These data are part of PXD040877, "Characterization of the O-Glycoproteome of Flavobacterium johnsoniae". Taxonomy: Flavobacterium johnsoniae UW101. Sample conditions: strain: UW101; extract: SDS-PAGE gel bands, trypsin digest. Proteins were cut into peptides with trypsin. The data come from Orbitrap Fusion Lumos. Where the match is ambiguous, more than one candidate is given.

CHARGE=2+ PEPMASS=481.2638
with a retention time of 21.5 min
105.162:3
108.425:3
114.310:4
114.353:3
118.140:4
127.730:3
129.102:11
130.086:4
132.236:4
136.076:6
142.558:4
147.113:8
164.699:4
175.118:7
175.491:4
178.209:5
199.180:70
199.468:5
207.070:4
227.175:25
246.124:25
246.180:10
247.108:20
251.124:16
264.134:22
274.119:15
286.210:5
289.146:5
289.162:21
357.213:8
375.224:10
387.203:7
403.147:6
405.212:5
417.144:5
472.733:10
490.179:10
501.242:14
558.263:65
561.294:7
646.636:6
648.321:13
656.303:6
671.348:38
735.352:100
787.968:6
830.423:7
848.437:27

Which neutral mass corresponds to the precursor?
Neutral mass = 2 × (m/z − 1.00728) = 960.513 Da.

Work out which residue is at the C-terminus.
Lysine (K).

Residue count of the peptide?
It has 9 residues.

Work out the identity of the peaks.
147.11 y1, 246.18 y2, 375.22 y3, 561.29 y5, 648.32 y6, 735.35 y7, 848.44 y8, 227.18 b2, 129.10 y1-H2O, 130.09 y1-NH3, 357.21 y3-H2O, 830.42 y8-H2O, 199.18 a2, 286.21 a3, 403.15 internal SGEE

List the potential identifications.
  ILSSGEEVK - 99%

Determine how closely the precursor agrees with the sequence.
Against the calculated m/z of 481.2637, the error is +0.3 ppm.